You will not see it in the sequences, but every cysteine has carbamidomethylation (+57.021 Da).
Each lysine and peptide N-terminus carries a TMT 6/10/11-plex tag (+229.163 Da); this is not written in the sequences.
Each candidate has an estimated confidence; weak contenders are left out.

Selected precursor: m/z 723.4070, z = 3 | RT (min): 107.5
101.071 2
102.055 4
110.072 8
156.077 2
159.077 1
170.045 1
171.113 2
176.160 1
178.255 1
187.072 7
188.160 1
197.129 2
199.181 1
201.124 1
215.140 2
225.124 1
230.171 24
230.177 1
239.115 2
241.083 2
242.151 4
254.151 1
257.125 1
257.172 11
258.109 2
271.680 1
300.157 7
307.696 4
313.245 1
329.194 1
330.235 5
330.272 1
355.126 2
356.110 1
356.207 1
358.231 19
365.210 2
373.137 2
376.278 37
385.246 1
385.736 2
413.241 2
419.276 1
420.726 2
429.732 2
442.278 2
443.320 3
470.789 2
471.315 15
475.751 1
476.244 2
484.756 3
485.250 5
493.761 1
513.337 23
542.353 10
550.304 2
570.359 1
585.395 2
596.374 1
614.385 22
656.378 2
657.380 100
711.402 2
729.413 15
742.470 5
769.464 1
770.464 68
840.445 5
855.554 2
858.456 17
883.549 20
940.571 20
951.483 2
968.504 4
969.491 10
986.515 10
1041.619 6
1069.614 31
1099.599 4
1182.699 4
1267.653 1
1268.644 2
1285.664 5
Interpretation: QIADLIGEIQEDTHK
Reliability: high
Other candidates: -
Chemical formula: C89[13C]8H160N22[15N]2O31; Calculated mass: 2167.1890 Da; Precursor error: +4.7 ppm; Explained intensity: 92%; Backbone bonds with an ion: 14 of 14; Species: Desulfitobacterium hafniense; Order not fixed by the main ion series: none
Ion assignments: 101.07 [Q immonium], 102.06 [E immonium], 110.07 [H immonium], 159.08 [int. AD-CO], 171.11 [int. IG], 187.07 [int. AD], 230.17 [intact tag], 239.12 [int. TH], 242.15 [int. IQ], 257.17 [y2^2], 258.11 [int. QE], 300.16 [int. IAD], 307.70 [y3^2], 330.24 [a1], 355.13 [int. QED-H2O], 356.21 [y4-H2O^2], 358.23 [b1], 365.21 [y4^2], 373.14 [int. QED], 376.28 [y1], 413.24 [int. IADL], 420.73 [y5-H2O^2], 429.73 [y5^2], 443.32 [a2], 471.32 [b2], 484.76 [y6-H2O^2], 485.25 [y6-NH3^2], 493.76 [y6^2], 513.34 [y2], 542.35 [b3], 550.30 [y7^2], 596.37 [y3-H2O], 614.39 [y3], 657.38 [b4], 711.40 [y4-H2O], 729.41 [y4], 742.47 [a5], 770.46 [b5], 840.45 [y5-H2O], 855.55 [a6], 858.46 [y5], 883.55 [b6], 940.57 [b7], 968.50 [y6-H2O], 969.49 [y6-NH3], 986.52 [y6], 1041.62 [a8], 1069.61 [b8], 1099.60 [y7], 1182.70 [b9], 1267.65 [y9-H2O], 1268.64 [y9-NH3], 1285.66 [y9]

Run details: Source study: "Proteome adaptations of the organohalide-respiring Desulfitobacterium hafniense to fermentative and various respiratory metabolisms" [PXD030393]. The sample was obtained from Desulfitobacterium hafniense DCB-2. Experimental condition: strain: DCB-2; material: cells; extract: OFF-Gel peptide fraction; fraction: 01. Proteins were cut into peptides with trypsin. The fragmentation method was HCD, and the measurements were made on Orbitrap Fusion Lumos.